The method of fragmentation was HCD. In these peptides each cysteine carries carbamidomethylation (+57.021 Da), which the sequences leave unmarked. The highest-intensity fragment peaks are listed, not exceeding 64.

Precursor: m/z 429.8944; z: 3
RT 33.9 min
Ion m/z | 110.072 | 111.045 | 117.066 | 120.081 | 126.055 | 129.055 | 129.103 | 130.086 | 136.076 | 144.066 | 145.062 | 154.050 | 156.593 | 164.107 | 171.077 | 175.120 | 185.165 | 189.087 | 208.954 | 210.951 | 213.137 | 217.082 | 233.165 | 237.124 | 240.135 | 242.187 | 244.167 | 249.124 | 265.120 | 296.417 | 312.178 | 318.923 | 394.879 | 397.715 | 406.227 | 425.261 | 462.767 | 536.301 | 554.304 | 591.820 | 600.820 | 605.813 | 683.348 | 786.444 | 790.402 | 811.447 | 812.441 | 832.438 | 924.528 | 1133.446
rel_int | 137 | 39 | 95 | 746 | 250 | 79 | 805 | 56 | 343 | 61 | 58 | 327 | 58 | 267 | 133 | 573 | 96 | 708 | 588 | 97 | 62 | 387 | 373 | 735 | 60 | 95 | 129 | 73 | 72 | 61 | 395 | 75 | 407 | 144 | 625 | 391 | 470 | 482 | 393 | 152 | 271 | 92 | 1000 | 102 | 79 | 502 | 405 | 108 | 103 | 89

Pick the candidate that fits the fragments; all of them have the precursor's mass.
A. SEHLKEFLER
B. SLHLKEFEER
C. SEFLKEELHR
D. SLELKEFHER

Option: C; peptide: SEFLKEELHR. The matched b and y ions number 4 for A, 2 for B, 14 for C and 2 for D.

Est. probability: 99%
Ion assignments:
ion	m/z
imm(H)	110.072
imm(F)	120.081
y2++	156.593
y1	175.120
a2	189.087
y3++	213.137
b2	217.082
int. LK	242.187
y2	312.178
y6-NH3++	397.715
y6++	406.227
y3	425.261
y7++	462.767
y8++	536.301
y4	554.304
y9-H2O++	591.820
y9++	600.820
y5	683.348
y6	811.447
y7	924.528